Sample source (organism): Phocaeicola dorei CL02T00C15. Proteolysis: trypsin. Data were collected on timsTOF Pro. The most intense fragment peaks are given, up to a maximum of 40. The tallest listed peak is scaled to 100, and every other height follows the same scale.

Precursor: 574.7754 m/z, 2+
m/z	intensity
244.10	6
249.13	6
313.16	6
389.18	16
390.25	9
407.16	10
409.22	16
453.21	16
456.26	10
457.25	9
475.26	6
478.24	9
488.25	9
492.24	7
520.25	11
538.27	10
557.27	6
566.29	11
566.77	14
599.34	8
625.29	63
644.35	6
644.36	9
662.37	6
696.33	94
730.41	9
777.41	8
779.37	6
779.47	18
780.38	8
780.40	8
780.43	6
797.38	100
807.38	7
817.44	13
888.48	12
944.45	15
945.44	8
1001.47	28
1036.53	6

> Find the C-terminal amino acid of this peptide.
Arginine (R).

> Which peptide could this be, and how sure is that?
FGFTASEYAR (0.99)

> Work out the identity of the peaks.
409.22 y3 +YAR
625.29 y5 +SE
696.33 y6 +A
797.38 y7 +T
944.45 y8 +F
1001.47 y9 +G
453.21 b4
520.25 y4-H2O
779.37 y7-H2O

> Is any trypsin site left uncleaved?
No.

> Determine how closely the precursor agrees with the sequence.
That is an error of +5.6 ppm, since the calculated m/z is 574.7722.

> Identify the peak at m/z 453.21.
The peak at m/z 453.21 belongs to b4, i.e. the first 4 residues (FGFT), charge 1+.

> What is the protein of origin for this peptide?
Insulinase family protein (KSU80_15970, A0AB35CA34), residues 381 to 390 (other genes whose proteins hold it: 6).